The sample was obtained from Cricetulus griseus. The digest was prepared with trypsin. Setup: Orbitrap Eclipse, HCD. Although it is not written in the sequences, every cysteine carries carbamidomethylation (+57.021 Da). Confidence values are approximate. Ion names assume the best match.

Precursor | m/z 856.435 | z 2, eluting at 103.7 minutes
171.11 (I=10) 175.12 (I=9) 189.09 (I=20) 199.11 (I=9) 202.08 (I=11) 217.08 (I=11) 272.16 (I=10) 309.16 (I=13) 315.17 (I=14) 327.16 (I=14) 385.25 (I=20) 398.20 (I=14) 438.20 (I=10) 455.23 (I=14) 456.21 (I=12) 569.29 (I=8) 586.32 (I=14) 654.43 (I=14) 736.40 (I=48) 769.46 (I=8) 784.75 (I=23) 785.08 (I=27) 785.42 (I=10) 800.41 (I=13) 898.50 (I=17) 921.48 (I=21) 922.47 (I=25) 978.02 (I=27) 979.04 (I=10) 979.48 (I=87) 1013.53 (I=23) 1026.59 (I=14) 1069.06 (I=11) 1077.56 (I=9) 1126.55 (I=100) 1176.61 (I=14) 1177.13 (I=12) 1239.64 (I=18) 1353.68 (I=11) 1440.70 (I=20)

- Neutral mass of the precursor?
  The calculation (m/z − 1.00728) × 2 returns 1710.855 Da.

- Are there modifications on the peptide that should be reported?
  No, none to report.

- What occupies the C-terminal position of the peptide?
  Arginine, R.

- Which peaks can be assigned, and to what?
  y1: 175.12
y6: 736.40
y8: 922.47
y9: 979.48
y10: 1126.55
y11: 1239.64
y12: 1353.68
y13: 1440.70
b3: 272.16
b6: 586.32
b5-H2O: 455.23
b5-NH3: 456.21
b6-NH3: 569.29
int(SN): 202.08
int(ISN): 315.17

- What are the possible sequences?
  SAISNLFGGEPLSYTR
Estimated confidence: confident, 99%
Looks chimeric with: SEPTQALELTEDDIKEDGIVPLR, charge 3, m/z 856.77; its peaks: b2 217.08, y3 385.25, y6 654.43, y7 769.46, y8 898.50, y9 1026.59